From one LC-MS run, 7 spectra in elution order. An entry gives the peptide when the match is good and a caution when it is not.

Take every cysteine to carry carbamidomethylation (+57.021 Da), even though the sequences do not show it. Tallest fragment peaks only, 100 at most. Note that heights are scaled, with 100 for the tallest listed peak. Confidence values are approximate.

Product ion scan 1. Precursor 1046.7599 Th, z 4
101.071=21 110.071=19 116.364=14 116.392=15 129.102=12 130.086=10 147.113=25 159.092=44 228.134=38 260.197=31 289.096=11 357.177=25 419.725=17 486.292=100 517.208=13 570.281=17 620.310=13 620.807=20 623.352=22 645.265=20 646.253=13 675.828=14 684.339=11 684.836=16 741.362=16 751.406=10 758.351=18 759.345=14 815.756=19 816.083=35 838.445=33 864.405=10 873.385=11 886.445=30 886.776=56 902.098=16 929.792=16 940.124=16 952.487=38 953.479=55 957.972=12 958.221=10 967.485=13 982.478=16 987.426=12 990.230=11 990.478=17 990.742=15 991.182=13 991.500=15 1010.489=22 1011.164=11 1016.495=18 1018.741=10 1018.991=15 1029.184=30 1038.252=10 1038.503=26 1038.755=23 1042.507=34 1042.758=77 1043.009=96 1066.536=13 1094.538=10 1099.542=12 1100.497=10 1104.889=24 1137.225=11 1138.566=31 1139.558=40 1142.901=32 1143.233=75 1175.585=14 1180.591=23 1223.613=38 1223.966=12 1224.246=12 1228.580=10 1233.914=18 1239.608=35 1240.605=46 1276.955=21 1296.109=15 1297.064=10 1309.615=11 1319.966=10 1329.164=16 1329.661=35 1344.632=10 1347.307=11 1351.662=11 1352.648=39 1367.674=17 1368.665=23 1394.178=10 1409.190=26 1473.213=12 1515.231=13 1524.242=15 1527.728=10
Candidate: LNECQLN[+0.9840]NLNALEPDHRVESEGGLIQTWNSQHPELK, low, 50% / LNECQLNN[+0.9840]LNALEPDHRVESEGGLIQTWNSQHPELK, very low, 20%
Measured neutral mass: 4183.010 Da
Interpreted peaks for the leading candidate: 101.071 is immonium Q | 110.071 is immonium H | 129.102 is y1-H2O+ | 130.086 is y1-NH3+ | 147.113 is y1+ | 159.092 is immonium W | 228.134 is b2+ | 260.197 is y2+ | 289.096 is internal-CQ | 357.177 is b3+ | 419.725 is y7++ | 486.292 is y4+ | 517.208 is b4+ | 620.310 is y10++ | 623.352 is y5+ | 645.265 is b5+ | 675.828 is y11-NH3++ | 684.339 is y11++ | 684.836 is y11++ 13C | 751.406 is y6+ | 758.351 is b6+ | 815.756 is y21+++ | 816.083 is y21+++ 13C | 838.445 is y7+ | 864.405 is b23+++ | 873.385 is b7+ | 886.445 is y23+++ | 886.776 is y23+++ 13C | 902.098 is b24+++ | 952.487 is y8+ | 953.479 is y17-H2O++ | 982.478 is b26+++ | 987.426 is b8+ | 1042.507 is precursor-NH3++++ | 1042.758 is precursor-NH3++++ 13C | 1043.009 is precursor-NH3++++ 13C2 | 1066.536 is y28+++ | 1100.497 is b9+ | 1138.566 is y9+ | 1142.901 is y30+++ | 1143.233 is y30+++ 13C | 1180.591 is y31+++ | 1239.608 is y10+ | 1240.605 is y10+ 13C | 1296.109 is b23++ | 1329.164 is y23++ | 1329.661 is y23++ 13C | 1352.648 is b24++ | 1367.674 is y11+ | 1409.190 is b25++ | 1473.213 is b26++ | 1515.231 is b27-NH3++ | 1527.728 is b13+

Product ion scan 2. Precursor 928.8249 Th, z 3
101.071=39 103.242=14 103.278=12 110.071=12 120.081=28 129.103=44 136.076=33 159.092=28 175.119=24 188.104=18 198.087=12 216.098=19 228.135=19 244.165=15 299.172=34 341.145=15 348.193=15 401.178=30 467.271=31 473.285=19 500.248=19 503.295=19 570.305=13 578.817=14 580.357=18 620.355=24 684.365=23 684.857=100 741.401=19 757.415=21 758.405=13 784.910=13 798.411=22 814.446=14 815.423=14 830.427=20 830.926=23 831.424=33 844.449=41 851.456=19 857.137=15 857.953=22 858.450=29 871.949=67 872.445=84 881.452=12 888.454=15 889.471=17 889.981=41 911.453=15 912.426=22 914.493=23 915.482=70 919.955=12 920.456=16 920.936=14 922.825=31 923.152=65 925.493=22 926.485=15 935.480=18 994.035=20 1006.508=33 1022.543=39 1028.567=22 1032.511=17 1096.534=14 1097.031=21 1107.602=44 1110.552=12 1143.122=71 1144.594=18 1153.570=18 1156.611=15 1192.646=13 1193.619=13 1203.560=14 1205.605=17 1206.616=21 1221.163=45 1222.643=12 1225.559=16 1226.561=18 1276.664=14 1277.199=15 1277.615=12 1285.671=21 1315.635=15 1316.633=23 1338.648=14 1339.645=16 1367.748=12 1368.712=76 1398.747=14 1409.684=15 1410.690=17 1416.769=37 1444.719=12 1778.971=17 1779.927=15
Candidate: NTQGVAGLGHAPISLPN[+0.9840]QLASHFGLQR, fairly high, 95%
Monoisotopic mass: 2783.4467 Da; Measured neutral mass: 2783.453 Da
Interpreted peaks: 101.071 is immonium Q | 110.071 is immonium H | 120.081 is immonium F | 175.119 is y1+ | 188.104 is a2+ | 198.087 is b2-H2O+ | 216.098 is b2+ | 228.135 is internal-GVA | 299.172 is internal-GLQ | 341.145 is internal-PN[+0.9840]Q | 401.178 is b4+ | 473.285 is y4+ | 500.248 is b5+ | 570.305 is y10-NH3++ | 578.817 is y10++ | 620.355 is y5+ | 684.857 is y12++ | 741.401 is b8+ | 757.415 is y6+ | 784.910 is y14++ | 798.411 is b9+ | 814.446 is y24+++ | 844.449 is y7+ | 889.981 is y16++ | 915.482 is y8+ | 922.825 is precursor-H2O+++ | 923.152 is precursor-NH3+++ | 925.493 is y17++ | 926.485 is b19-H2O++ | 935.480 is b10+ | 994.035 is y18++ | 1006.508 is b11+ | 1022.543 is y19++ | 1028.567 is y9+ | 1107.602 is y21++ | 1143.122 is y22++ | 1156.611 is y10+ | 1192.646 is y23++ | 1221.163 is y24++ | 1276.664 is y25-NH3++ | 1285.671 is b14-H2O+ | 1368.712 is y12+ | 1398.747 is b15-H2O+ | 1416.769 is b15+ | 1778.971 is y16+

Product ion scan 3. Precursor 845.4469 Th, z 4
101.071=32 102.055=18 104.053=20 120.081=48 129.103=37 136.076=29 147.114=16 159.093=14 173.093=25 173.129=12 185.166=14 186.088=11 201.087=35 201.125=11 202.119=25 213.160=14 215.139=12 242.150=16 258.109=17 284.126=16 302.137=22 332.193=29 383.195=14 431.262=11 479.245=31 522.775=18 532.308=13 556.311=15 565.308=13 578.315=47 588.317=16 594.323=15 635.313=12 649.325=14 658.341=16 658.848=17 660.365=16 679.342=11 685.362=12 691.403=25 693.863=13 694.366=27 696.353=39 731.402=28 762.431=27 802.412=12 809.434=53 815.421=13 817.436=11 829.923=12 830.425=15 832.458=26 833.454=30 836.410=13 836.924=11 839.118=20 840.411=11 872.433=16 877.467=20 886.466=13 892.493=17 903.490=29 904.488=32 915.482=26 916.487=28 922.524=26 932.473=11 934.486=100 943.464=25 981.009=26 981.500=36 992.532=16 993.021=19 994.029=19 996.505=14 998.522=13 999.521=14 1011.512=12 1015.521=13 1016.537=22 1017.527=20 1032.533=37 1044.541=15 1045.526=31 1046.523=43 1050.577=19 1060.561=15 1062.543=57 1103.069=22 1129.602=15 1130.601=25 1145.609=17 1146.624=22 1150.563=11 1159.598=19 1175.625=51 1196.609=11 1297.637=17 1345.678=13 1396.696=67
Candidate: TLSVQPYNVTVAEFTNRISM[+15.9949]LRN[-17.0265]NLGGSGLK, very low, 15% / TLSVQPYNVTVAEFTNRISM[+15.9949]LRNN[-17.0265]LGGSGLK, very low, 15%
Measured neutral mass: 3377.758 Da
Interpreted peaks for the leading candidate: 101.071 is immonium Q | 102.055 is immonium E | 104.053 is immonium M | 120.081 is immonium F | 129.103 is y1-H2O+ | 136.076 is immonium Y | 147.114 is y1+ | 215.139 is b2+ | 556.311 is y11++ | 915.482 is y17++ | 981.500 is y10-NH3+ | 998.522 is y10+ | 999.521 is y10+ 13C | 1017.527 is b18++ | 1044.541 is y19-H2O++ | 1345.678 is y13+

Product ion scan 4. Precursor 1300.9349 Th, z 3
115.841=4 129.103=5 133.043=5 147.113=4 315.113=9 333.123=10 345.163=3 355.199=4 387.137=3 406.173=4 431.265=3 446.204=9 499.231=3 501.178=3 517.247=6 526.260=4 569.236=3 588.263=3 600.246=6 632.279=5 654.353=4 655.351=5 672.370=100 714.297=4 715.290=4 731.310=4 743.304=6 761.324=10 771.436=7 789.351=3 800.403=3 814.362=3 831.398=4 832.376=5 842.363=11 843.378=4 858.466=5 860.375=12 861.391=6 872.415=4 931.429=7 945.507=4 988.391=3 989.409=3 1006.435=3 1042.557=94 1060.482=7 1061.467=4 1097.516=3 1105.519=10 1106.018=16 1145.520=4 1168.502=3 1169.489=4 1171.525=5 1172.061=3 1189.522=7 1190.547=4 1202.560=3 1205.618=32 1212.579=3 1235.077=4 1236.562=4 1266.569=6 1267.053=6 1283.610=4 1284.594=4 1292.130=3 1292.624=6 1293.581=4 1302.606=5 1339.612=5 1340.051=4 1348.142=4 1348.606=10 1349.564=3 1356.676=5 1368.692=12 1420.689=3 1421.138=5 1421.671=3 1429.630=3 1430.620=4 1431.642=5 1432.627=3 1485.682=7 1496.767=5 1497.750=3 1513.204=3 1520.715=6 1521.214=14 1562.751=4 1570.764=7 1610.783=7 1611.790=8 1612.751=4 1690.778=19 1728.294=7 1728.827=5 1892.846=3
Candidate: ATCLADEVAEEIEKMPCENVN[+0.9840]QYYPSSVPGSGNLK, low, 50% / ATCLADEVAEEIEKMPCEN[+0.9840]VNQYYPSSVPGSGNLK, very low, 25% / ATCLADEVAEEIEKMPCENVNQ[+0.9840]YYPSSVPGSGNLK, very low, 15% / ATCLADEVAEEIEKMPCENVNQYYPSSVPGSGNLK selected as M+1, very low, 10%
Measured neutral mass: 3899.783 Da
Interpreted peaks for the leading candidate: 129.103 is y1-H2O+ | 133.043 is immonium C(cam) | 147.113 is y1+ | 315.113 is b3-H2O+ | 333.123 is b3+ | 345.163 is internal-CLA | 387.137 is internal-PCE | 431.265 is y4+ | 446.204 is b4+ | 499.231 is b5-H2O+ | 501.178 is internal-PCEN | 517.247 is b5+ | 600.246 is internal-PCENV | 632.279 is b6+ | 654.353 is y7-H2O+ | 655.351 is y7-NH3+ | 672.370 is y7+ | 743.304 is b7-H2O+ | 761.324 is b7+ | 771.436 is y8+ | 842.363 is b8-H2O+ | 858.466 is y9+ | 860.375 is b8+ | 931.429 is b9+ | 945.507 is y10+ | 1042.557 is y11+ | 1060.482 is b10+ | 1097.516 is y20-NH3++ | 1106.018 is y20++ | 1145.520 is b20++ | 1171.525 is y21++ | 1189.522 is b11+ | 1205.618 is y12+ | 1267.053 is b22++ | 1284.594 is b12-H2O+ | 1302.606 is b12+ | 1340.051 is b23-NH3++ | 1348.142 is y24-NH3++ | 1348.606 is b23++ | 1368.692 is y13+ | 1421.138 is y25++ | 1431.642 is b13+ | 1485.682 is y26++ | 1496.767 is y14+ | 1521.214 is y27++ | 1570.764 is y28++ | 1611.790 is y15+ | 1690.778 is b15+ | 1728.294 is y31++

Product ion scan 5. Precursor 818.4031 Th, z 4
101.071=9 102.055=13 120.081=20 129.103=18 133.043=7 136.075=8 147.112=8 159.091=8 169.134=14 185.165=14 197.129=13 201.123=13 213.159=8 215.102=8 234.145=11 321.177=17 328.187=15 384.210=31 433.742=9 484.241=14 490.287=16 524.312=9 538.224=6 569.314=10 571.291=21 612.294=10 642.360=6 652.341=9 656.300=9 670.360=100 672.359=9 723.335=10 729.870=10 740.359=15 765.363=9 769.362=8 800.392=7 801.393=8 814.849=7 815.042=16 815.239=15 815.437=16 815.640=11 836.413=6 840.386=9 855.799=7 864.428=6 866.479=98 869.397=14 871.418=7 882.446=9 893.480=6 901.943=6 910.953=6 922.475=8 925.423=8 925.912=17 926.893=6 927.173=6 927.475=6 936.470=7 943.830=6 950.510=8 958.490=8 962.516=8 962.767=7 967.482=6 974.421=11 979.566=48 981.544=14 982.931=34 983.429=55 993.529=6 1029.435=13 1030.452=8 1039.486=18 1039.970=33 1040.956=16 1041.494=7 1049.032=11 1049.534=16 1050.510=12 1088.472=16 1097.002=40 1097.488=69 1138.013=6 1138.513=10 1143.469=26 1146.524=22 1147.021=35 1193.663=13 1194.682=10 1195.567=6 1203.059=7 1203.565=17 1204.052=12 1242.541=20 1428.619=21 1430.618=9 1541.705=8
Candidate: TPLMQVPVLVDLN[+0.9840]GNHLWVNCEQQYSSK, medium, 65% / TPLMQVPVLVDLNGN[+0.9840]HLWVNCEQQYSSK, very low, 30%
Measured neutral mass: 3269.583 Da
Interpreted peaks for the leading candidate: 101.071 is immonium Q | 102.055 is immonium E | 129.103 is y1-H2O+ | 133.043 is immonium C(cam) | 136.075 is immonium Y | 147.112 is y1+ | 159.091 is immonium W | 169.134 is internal-VP-CO | 185.165 is internal-VL-CO | 197.129 is internal-VP | 213.159 is internal-VL | 215.102 is internal-VD | 234.145 is y2+ | 321.177 is y3+ | 328.187 is internal-LVD | 484.241 is y4+ | 569.314 is internal-PLMQV | 571.291 is b5+ | 612.294 is y5+ | 652.341 is b6-H2O+ | 670.360 is b6+ | 723.335 is y6-NH3+ | 740.359 is y6+ | 866.479 is b8+ | 869.397 is y7+ | 925.423 is y15++ | 974.421 is y16-NH3++ | 979.566 is b9+ | 982.931 is y16++ | 983.429 is y16++ 13C | 1029.435 is y8+ | 1039.486 is y17++ | 1088.472 is y18-NH3++ | 1138.013 is y19-NH3++ | 1138.513 is y19-NH3++ 13C | 1143.469 is y9+ | 1146.524 is y19++ | 1147.021 is y19++ 13C | 1193.663 is b11+ | 1203.059 is y20++ | 1203.565 is y20++ 13C | 1242.541 is y10+ | 1428.619 is y11+ | 1541.705 is y12+

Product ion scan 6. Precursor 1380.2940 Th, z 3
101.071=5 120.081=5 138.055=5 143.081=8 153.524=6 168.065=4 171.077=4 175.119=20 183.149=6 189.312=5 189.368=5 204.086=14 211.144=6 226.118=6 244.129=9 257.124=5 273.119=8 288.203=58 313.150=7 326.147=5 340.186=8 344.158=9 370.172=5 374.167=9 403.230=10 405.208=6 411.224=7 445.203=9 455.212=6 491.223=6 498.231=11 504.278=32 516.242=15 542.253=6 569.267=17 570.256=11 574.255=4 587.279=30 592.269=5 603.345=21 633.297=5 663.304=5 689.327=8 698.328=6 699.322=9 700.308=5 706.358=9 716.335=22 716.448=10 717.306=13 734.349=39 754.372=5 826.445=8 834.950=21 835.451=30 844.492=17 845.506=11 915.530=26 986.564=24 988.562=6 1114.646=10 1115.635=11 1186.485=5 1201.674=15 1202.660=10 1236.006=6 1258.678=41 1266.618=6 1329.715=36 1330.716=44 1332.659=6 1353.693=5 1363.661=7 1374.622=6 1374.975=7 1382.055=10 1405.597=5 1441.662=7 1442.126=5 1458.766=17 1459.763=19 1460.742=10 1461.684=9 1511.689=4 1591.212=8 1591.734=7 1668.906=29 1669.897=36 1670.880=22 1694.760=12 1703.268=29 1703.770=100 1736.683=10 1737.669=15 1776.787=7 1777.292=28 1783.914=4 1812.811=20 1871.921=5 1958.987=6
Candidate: AATSGQAFPQ[+0.9840]CVFDHWDMMSSDPLEAGSQAAQLVTDIR, medium, 70%
Measured neutral mass: 4137.860 Da
Interpreted peaks: 101.071 is immonium Q | 120.081 is immonium F | 143.081 is b2+ | 175.119 is y1+ | 183.149 is internal-PL-CO | 211.144 is internal-PL | 226.118 is b3-H2O+ | 244.129 is b3+ | 257.124 is internal-GQA | 273.119 is internal-SGQ | 288.203 is y2+ | 313.150 is b4-H2O+ | 340.186 is internal-PLE | 344.158 is internal-SGQA | 370.172 is b5-H2O+ | 374.167 is internal-TSGQ | 403.230 is y3+ | 411.224 is internal-PLEA | 455.212 is internal-DPLE | 498.231 is b6-H2O+ | 504.278 is y4+ | 516.242 is b6+ | 569.267 is b7-H2O+ | 570.256 is b7-NH3+ | 587.279 is b7+ | 603.345 is y5+ | 706.358 is a8+ | 716.335 is b8-H2O+ | 734.349 is b8+ | 826.445 is y16-NH3++ | 834.950 is y16++ | 835.451 is y16++ 13C | 844.492 is y7+ | 915.530 is y8+ | 986.564 is y9+ | 1258.678 is y12+ | 1329.715 is y13+ | 1330.716 is y13+ 13C | 1374.622 is precursor-NH3+++ | 1405.597 is b25++ | 1458.766 is y14+ | 1459.763 is y14+ 13C | 1668.906 is y16+ | 1669.897 is y16+ 13C | 1694.760 is y30-NH3++ | 1703.268 is y30++ | 1703.770 is y30++ 13C | 1776.787 is y31++ | 1783.914 is y17+

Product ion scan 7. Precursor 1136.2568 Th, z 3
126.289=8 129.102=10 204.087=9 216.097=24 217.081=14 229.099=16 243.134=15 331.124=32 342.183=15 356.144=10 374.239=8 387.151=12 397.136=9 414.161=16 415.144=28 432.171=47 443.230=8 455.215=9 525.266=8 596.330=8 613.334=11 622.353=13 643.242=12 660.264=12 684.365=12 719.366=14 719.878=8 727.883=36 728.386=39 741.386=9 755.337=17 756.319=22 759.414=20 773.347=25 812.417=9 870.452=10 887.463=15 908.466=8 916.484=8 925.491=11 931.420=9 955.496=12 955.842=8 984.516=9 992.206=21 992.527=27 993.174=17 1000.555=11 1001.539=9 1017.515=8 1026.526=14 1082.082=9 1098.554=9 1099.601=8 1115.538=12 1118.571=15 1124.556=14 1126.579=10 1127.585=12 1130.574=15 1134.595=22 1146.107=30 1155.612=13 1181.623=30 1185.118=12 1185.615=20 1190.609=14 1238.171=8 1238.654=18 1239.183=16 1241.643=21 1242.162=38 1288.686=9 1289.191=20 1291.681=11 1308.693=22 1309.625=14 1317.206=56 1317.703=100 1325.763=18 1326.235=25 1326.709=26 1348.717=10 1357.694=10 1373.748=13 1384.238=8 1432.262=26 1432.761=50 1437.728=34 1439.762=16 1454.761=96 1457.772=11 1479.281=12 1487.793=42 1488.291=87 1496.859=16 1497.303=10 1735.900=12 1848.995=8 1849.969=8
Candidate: no reliable match
Measured neutral mass: 3405.749 Da

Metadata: Sample details: material: tempeh; extract: SDS lysate, S-Trap tryptic peptides. The peptides come from proteins digested with trypsin. Instrument: Orbitrap Exploris 480 (fragmentation by HCD).